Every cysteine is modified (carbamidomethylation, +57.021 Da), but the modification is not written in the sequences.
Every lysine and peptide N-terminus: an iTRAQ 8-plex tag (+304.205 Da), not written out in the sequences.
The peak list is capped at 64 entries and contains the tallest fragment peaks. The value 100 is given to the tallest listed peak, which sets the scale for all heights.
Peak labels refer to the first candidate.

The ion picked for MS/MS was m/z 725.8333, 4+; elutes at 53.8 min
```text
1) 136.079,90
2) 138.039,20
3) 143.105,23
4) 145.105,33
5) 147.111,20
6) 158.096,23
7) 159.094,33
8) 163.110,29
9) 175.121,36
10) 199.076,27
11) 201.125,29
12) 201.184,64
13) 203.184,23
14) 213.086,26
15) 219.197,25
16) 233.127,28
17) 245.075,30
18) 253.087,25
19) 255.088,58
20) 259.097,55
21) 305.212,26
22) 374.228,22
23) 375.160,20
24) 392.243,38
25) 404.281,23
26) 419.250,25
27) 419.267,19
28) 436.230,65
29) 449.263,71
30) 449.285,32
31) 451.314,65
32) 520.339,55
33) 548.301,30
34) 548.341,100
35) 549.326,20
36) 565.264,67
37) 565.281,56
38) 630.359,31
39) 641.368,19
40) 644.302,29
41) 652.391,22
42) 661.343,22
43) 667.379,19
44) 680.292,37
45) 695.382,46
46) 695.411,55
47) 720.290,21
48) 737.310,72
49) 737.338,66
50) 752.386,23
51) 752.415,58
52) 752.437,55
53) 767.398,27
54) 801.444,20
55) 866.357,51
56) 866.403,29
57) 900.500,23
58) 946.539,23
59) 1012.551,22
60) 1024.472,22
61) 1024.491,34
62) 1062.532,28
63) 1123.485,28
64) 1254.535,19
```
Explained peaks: 175.121 -> y1; 436.230 -> y4; 565.281 -> y5; 680.292 -> y6; 737.310 -> y7; 866.357 -> y8; 1123.485 -> y11; 1254.535 -> y12; 392.243 -> b1; 449.263 -> b2; 548.341 -> b3; 695.411 -> b4; 752.415 -> b5; 1012.551 -> b7; 158.096 -> y1-17; 720.290 -> y7-17; 520.339 -> a3; 305.212 -> intact tag
Suggested sequence: SGVFGPYNYDELMGSLEGN(deam)EGFGR
ID confidence: 0.98
Calculated mass: 2899.3277 Da
Mass error: -8.1 ppm
Share of listed intensity explained: 36%
Cleavages seen: 14 of 23
Precursor neutral mass: 2899.304 Da

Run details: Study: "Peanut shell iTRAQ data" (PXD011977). Source species: Arachis hypogaea. Conditions of this sample: run type: fraction series; material: shell; extract: high-pH reversed-phase peptide fraction; itraq channels: mixed treatment conditions. Enzymatic digestion was performed using trypsin. The mass spectrometer was TripleTOF 5600.